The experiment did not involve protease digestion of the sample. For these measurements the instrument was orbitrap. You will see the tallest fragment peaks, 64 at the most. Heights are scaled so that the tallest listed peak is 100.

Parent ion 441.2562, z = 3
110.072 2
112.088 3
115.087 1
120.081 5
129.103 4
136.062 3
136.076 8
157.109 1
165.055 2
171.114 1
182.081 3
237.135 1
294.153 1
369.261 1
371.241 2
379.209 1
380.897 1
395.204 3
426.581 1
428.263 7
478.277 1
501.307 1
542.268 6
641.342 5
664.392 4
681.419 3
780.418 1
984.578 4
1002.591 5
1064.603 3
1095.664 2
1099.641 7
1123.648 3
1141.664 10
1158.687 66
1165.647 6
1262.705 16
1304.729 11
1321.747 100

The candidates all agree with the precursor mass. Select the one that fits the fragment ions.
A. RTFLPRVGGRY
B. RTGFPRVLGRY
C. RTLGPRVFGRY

Option C: RTLGPRVFGRY. Matched b and y fragment ions: 5 for A, 5 for B and 10 for C.

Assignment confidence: 99%
Fragment annotation: 1321.747 is precursor, 136.076 is imm Y, 428.263 is b4, 542.268 is y4, 1165.647 is y10, 641.342 is y5, 120.081 is imm F, 984.578 is b9, 664.392 is b6-17, 182.081 is y1, 1064.603 is y9, 395.204 is y3, 681.419 is b6, 1123.648 is b10-17, 112.088 is imm R-17, 371.241 is b3, 780.418 is y6-17